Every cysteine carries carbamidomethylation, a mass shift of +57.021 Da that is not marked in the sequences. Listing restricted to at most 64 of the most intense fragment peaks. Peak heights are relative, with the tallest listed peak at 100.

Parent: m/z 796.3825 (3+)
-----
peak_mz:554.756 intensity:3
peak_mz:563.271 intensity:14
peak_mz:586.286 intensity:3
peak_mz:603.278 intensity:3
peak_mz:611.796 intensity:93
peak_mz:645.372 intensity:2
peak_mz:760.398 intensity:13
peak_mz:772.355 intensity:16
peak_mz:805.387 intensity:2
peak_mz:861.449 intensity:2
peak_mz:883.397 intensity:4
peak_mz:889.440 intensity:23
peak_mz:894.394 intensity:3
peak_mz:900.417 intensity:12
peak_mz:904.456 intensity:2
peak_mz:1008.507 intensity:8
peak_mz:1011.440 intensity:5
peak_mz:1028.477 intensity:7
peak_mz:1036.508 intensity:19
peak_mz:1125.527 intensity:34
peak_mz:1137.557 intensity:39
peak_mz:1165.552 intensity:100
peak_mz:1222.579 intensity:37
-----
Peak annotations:
y10-NH3 2+ 554.756
y10 2+ 563.271
y11-NH3 2+ 603.278
y11 2+ 611.796
b5 645.372
b6 760.398
y7 772.355
a7 861.449
y8-NH3 883.397
b7 889.440
y8 900.417
y9-NH3 1011.440
y9 1028.477
b8 1036.508
y10 1125.527
a9 1137.557
b9 1165.552
y11 1222.579
Best candidate: FRVEIDEFEPPQQGEQEGPR
Estimated confidence: high
Modifications: none; Molecular formula: C104H155N29O36; Intensity explained: 96%; Bond coverage: 9 of 19; Precursor neutral mass: 2386.126 Da; Cleavage: one end was not made by the enzyme; Order not fixed by the main ion series: F1-I5, G14-R20

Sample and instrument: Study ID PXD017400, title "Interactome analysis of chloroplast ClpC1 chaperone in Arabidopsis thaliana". Taxon: Arabidopsis thaliana. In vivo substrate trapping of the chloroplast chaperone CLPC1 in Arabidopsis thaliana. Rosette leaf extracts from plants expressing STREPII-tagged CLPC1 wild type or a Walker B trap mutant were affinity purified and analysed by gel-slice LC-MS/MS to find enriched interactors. Sample conditions: material: rosette leaf, StrepTactin affinity eluate. The digesting enzyme was trypsin. The instrument was Q Exactive.